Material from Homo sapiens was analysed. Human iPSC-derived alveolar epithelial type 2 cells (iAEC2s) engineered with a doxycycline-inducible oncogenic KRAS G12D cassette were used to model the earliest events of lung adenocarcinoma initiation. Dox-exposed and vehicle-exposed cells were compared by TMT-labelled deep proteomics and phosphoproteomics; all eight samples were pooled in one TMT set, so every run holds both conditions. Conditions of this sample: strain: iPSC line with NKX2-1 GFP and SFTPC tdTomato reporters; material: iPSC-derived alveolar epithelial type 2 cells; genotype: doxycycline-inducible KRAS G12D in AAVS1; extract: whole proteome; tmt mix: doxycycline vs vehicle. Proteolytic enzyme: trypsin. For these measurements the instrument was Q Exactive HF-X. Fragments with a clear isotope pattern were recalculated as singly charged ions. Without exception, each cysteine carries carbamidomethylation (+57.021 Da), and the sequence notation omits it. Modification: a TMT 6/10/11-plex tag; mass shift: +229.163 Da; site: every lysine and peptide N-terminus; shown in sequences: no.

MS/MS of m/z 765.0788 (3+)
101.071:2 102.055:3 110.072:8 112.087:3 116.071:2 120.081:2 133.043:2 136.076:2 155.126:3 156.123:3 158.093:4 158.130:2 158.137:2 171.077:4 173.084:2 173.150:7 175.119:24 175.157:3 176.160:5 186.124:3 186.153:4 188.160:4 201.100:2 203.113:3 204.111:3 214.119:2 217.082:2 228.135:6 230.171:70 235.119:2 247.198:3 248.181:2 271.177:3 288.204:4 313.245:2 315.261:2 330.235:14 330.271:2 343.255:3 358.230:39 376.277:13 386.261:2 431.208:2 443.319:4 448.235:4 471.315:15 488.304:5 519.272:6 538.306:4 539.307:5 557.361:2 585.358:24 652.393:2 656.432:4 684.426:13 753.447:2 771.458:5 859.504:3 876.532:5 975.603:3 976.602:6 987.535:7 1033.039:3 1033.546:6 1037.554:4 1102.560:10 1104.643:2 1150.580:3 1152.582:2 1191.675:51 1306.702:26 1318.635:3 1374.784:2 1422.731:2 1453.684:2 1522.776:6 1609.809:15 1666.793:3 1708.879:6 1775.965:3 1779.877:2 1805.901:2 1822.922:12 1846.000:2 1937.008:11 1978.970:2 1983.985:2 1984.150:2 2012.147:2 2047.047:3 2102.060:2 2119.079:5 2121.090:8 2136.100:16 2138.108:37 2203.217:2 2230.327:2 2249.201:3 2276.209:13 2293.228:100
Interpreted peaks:
ion	m/z
y1	175.12
y2	288.20
y3	448.24
y4	519.27
y5	876.53
y6	975.60
y6^2+	488.30
y7	1104.64
y8	1191.68
y9	1306.70
y11	1522.78
y12	1609.81
y13	1708.88
y14	1822.92
b1	358.23
b2	471.32
b3	585.36
b4	684.43
b5	771.46
b7	987.54
b8	1102.56
b10	1318.64
b13	1846.00
y1-NH3	158.09
y2-NH3	271.18
y3-NH3	431.21
y5-NH3	859.50
y14-NH3	1805.90
b5-H2O	753.45
a1	330.24
a2	443.32
a3	557.36
a4	656.43
p	2293.23
int NV-CO	186.12
int NV	214.12
int TD	217.08
int IN	228.14
Q immonium	101.07
E immonium	102.06
R-NH3 immonium	112.09
C(cam) immonium	133.04
cleaved tag	230.17
Match: QINVSTDDSEVKACLR
Chance of being right: 99%
Modified residues: only the fixed ones; Theoretical neutral mass: 2292.2149 Da; Mass error: -0.2 ppm; Matched intensity: 67%; Bonds covered: 14 of 15; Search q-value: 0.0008; Source protein: U4/U6 small nuclear ribonucleoprotein Prp4 (PRPF4, O43172); Organism: Homo sapiens; Order taken from the database: T6-D7